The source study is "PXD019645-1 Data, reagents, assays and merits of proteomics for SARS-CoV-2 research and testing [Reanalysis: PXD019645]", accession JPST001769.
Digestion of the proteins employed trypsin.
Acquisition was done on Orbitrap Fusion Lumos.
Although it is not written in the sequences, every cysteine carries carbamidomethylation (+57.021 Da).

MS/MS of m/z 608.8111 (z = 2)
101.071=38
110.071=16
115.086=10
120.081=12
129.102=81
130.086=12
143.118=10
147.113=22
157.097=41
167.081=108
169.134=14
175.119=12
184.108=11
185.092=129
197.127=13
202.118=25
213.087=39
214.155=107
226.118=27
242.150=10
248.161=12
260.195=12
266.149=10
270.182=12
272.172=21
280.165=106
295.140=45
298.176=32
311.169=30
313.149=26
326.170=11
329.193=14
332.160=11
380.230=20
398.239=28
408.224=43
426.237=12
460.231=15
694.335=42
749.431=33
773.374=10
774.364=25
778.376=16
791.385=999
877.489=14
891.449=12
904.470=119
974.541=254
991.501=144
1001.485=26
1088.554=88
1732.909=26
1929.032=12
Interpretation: GAPSLPSFMGPR
Conf.: 0.99
Other possibilities: none found
Monoisotopic mass: 1215.6070 Da
Error: +0.5 ppm
Matched intensity: 71%
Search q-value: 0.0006
Neutral mass: 1215.608 Da
Order not shown by the fragments: G1-A2, S7-F8
Interpreted peaks:
101.071	a2
120.081	Imm-F
157.097	internal PS-CO
167.081	internal PS-H2O
175.119	y1
185.092	internal PS
226.118	b3
272.172	y2
280.165	internal PSL-H2O
295.140	b4-H2O
298.176	internal PSL
313.149	b4
329.193	y3
332.160	internal PSF
398.239	a5
408.224	b5-H2O
426.237	b5
460.231	y4
694.335	y6
773.374	y7-H2O
774.364	y7-NH3
791.385	y7
904.470	y8
991.501	y9
1088.554	y10